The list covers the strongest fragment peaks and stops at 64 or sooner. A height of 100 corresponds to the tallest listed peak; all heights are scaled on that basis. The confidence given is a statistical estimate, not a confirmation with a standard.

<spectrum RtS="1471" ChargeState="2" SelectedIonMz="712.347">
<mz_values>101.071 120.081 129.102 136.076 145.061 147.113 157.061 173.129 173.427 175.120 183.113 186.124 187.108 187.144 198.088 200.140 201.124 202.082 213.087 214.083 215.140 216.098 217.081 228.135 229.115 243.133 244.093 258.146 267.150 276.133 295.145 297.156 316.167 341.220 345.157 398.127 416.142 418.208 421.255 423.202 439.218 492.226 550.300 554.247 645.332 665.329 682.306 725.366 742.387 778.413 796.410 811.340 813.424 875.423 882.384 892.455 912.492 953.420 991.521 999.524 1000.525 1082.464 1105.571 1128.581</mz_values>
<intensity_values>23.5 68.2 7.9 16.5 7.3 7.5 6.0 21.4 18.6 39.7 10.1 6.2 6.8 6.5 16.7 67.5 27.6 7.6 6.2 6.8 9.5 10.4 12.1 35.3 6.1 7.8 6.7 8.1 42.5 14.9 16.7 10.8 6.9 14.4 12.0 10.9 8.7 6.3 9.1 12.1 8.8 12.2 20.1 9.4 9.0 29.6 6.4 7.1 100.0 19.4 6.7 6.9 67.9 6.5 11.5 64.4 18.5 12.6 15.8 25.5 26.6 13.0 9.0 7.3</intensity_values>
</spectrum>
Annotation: immonium F = 120.081 | y7 = 892.455 | y1 = 175.120 | y5 = 665.329 | y4 = 550.300 | y6 = 778.413 | y8 = 991.521 | y3 = 421.255 | y9 = 1105.571 | b5-NH3 = 416.142 | b2 = 145.061 | b3-H2O = 214.083 | y7-NH3 = 875.423
ID: SGSSNVNIDEFVR
How sure: near certain
Modified residues: none | Chemical formula: C59H94N18O23 | Calculated mass: 1422.6739 Da | Matched intensity: 26% | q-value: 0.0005 | Precursor neutral mass: 1422.679 Da | Residues the ladder does not order: S1-G2, F11-V12

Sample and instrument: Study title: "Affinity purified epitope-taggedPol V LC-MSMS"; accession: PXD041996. The sample analysed here came from Arabidopsis thaliana. The sample: strain: T87 cell line; material: cultured cells; genotype: stably expressing 3xFLAG-10xHis-NRPE1 and GFP; extract: anti-FLAG affinity purified Pol V complex; medium: JPL3 medium. The proteins were cleaved with trypsin. Mass spectrometer Q Exactive, fragmentation HCD.